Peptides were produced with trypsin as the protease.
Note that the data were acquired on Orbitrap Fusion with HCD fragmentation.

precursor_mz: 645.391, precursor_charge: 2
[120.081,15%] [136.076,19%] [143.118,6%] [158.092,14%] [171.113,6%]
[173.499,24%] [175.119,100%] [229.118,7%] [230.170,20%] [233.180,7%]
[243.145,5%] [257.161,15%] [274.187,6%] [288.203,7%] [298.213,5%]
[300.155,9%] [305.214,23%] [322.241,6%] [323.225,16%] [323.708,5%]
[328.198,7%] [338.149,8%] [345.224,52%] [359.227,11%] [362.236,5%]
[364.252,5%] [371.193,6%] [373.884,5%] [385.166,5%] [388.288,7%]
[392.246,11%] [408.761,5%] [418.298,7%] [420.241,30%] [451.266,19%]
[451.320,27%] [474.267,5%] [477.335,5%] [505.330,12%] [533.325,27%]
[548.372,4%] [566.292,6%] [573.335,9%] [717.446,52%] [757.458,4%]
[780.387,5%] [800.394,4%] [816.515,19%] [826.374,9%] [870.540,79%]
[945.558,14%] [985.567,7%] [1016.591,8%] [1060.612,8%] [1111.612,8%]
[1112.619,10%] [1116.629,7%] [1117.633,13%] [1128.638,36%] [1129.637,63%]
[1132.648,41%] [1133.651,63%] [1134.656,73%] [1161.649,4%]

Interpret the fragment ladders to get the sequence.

The precursor sits at m/z 645.391 with charge 2+, so the neutral mass is 1288.767 Da.

Beginning at water plus a proton (19.018), read the y ions from the C-terminus:
y1 175.119: +156.101 = R
y2 274.187: +99.068 = V
y3 345.224: +71.037 = A
y4 474.267: +129.043 = E
y5 573.335: +99.068 = V
y7 757.458: +184.123 = a gap that may be A + L/I (this step gives no order)
y8 870.540: +113.082 = L/I
From the end of the y ladder to the whole peptide (MH+): 419.23 = D with the terminal +304.21

b ladder as read from the N-terminus, with a proton (1.007) as the base:
b1 420.241: +419.234 = D with the terminal +304.21
b2 533.325: +113.084 = L/I
b4 717.446: +184.121 = a gap that may be A + L/I (this step gives no order)
b5 816.515: +99.069 = V
b6 945.558: +129.043 = E
b7 1016.591: +71.033 = A
From the last b ion to the whole peptide (MH+, less water): 255.17 = a gap that may be R + V (this step gives no order)

The steps fix (tmtpro)-DL[184.121 Da]VEAVR, where a mass stands for residues that they leave open. Read L as L or I.

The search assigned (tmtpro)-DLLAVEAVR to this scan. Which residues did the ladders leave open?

184.121 = LA (calculated 184.121)
The whole peptide comes to 1288.768 Da, against 1288.767 measured.

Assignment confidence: firm, 99%
Identified fragments: internal-AV-CO at 143.12, y(1)-NH3 at 158.09, internal-AV at 171.11, y(1) at 175.12, internal-VE at 229.12, y(2)-NH3 at 257.16, y(2) at 274.19, internal-LLA at 298.21, internal-AVE at 300.16, tag ion at 305.21, y(3)-NH3 at 328.20, y(3) at 345.22, internal-AVEA at 371.19, a(1) at 392.25, b(1) at 420.24, y(4) at 474.27, a(2) at 505.33, b(2) at 533.33, y(5) at 573.34, b(4) at 717.45, y(7) at 757.46, b(5) at 816.52, y(8) at 870.54, b(6) at 945.56, b(7) at 1016.59